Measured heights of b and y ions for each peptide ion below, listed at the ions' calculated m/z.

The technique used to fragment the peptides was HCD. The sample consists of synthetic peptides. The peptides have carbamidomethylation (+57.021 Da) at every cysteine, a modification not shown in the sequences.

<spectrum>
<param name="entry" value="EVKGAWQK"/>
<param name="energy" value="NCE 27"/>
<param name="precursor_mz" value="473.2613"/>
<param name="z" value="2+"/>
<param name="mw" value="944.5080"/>
<masses>147.113 229.118 359.206 408.740 461.251 589.309 671.351 816.473</masses>
<heights>100 5 4 20 7 5 27 7</heights>
<annotation>"y1" "b2" "y6²⁺" "y7²⁺" "y3" "y5" "b6" "y7"</annotation>
</spectrum>

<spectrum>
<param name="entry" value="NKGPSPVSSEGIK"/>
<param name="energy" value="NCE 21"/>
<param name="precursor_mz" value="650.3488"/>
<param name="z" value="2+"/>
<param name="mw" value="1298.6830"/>
<masses>147.113 243.145 300.167 317.218 484.251 529.280 577.296 593.327 620.325 680.373 816.446 983.479 1000.531 1057.552</masses>
<heights>8 70 25 8 5 2 3 21 5 4 8 4 31 100</heights>
<annotation>"y1" "b2" "b3" "y3" "b5" "y11²⁺" "b12²⁺" "y12²⁺" "y6" "b7" "y8" "b10" "y10" "y11"</annotation>
</spectrum>

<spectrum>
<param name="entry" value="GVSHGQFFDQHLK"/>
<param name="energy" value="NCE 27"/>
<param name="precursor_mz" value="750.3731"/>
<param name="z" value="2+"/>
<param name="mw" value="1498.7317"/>
<masses>260.197 381.188 438.210 525.314 566.268 620.778 628.812 672.328 677.320 787.410 934.478 975.432 1103.490 1119.558</masses>
<heights>22 22 19 26 27 76 52 100 53 26 27 34 24 74</heights>
<annotation>"y2" "b4" "b5" "y4" "b6" "b11²⁺" "y10²⁺" "y11²⁺" "b12²⁺" "y6" "y7" "b9" "b10" "y9"</annotation>
</spectrum>

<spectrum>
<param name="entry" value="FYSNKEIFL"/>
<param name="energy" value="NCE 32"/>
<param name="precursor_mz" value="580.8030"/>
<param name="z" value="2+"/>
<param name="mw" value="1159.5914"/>
<masses>132.102 279.170 311.139 385.179 398.171 512.214 640.309 649.392 763.435 769.352 850.467 882.436 1013.530 1029.504</masses>
<heights>56 93 33 5 7 6 19 13 9 100 59 89 12 14</heights>
<annotation>"y1" "y2" "b2" "b6²⁺" "b3" "b4" "b5" "y5" "y6" "b6" "y7" "b7" "y8" "b8"</annotation>
</spectrum>

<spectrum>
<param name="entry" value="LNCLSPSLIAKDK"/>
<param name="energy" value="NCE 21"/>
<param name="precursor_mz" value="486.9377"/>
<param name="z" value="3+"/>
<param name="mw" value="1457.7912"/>
<masses>147.113 228.134 262.140 287.682 388.165 390.235 436.266 461.272 479.782 501.249 536.324 574.356 588.281 616.339 656.850 673.361 687.440 772.366 774.472 871.525 885.450 958.557 1071.641</masses>
<heights>3 25 1 4 10 2 15 14 38 3 28 10 1 100 2 45 3 4 2 6 4 5 1</heights>
<annotation>"y1" "b2" "y2" "y5²⁺" "b3" "y3" "y8²⁺" "y4" "y9²⁺" "b4" "y10²⁺" "y5" "b5" "y11²⁺" "b12²⁺" "y12²⁺" "y6" "b7" "y7" "y8" "b8" "y9" "y10"</annotation>
</spectrum>

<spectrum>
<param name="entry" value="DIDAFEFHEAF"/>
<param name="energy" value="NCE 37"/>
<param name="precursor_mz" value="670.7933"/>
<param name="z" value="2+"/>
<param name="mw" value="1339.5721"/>
<masses>166.086 229.118 344.145 415.182 503.225 650.293 997.441 1112.468</masses>
<heights>100 71 63 19 40 13 6 8</heights>
<annotation>"y1" "b2" "b3" "b4" "y4" "y5" "y8" "y9"</annotation>
</spectrum>

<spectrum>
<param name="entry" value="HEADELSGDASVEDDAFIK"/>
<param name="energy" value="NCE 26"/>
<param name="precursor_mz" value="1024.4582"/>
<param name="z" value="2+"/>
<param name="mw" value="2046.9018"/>
<masses>147.113 267.109 478.302 582.215 593.329 695.299 782.332 821.329 837.399 951.405 954.380 1094.536 1266.585 1353.617</masses>
<heights>14 100 17 62 25 85 30 24 18 17 59 53 26 55</heights>
<annotation>"y1" "b2" "y4" "b5" "y5" "b6" "b7" "b16²⁺" "y7" "b18²⁺" "b9" "y10" "y12" "y13"</annotation>
</spectrum>

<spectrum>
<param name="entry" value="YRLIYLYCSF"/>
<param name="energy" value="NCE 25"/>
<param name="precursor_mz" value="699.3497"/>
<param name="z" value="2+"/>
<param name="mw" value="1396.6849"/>
<masses>166.086 253.118 413.149 546.340 576.212 709.403 822.487 985.551 1145.581 1232.613</masses>
<heights>54 67 55 14 17 34 79 100 53 11</heights>
<annotation>"y1" "y2" "y3" "b4" "y4" "b5" "b6" "b7" "b8" "b9"</annotation>
</spectrum>

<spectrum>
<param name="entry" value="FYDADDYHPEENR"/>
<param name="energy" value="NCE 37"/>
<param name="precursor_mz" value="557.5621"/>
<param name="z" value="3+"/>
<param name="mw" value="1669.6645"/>
<masses>175.119 289.162 311.139 322.654 391.183 418.204 426.166 472.715 530.228 547.247 587.742 623.260 644.300 680.774 762.305 781.359 944.422 1059.449 1174.476 1245.513 1360.540</masses>
<heights>6 15 3 4 12 8 2 3 4 5 3 5 100 6 1 14 4 3 2 1 1</heights>
<annotation>"y1" "y2" "b2" "y5²⁺" "y6²⁺" "y3" "b3" "y7²⁺" "y8²⁺" "y4" "y9²⁺" "y10²⁺" "y5" "y11²⁺" "y12²⁺" "y6" "y7" "y8" "y9" "y10" "y11"</annotation>
</spectrum>

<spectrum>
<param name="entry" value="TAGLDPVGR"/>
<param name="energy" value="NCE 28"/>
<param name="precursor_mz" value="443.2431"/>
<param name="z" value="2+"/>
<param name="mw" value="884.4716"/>
<masses>173.092 175.119 214.634 230.114 232.140 272.148 328.690 331.209 343.198 392.719 428.262 458.225 543.289 654.346 656.373 713.394 784.431</masses>
<heights>43 2 4 28 3 2 1 1 3 2 100 4 39 1 8 83 7</heights>
<annotation>"b2" "y1" "y4²⁺" "b3" "y2" "y5²⁺" "y6²⁺" "y3" "b4" "y8²⁺" "y4" "b5" "y5" "b7" "y6" "y7" "y8"</annotation>
</spectrum>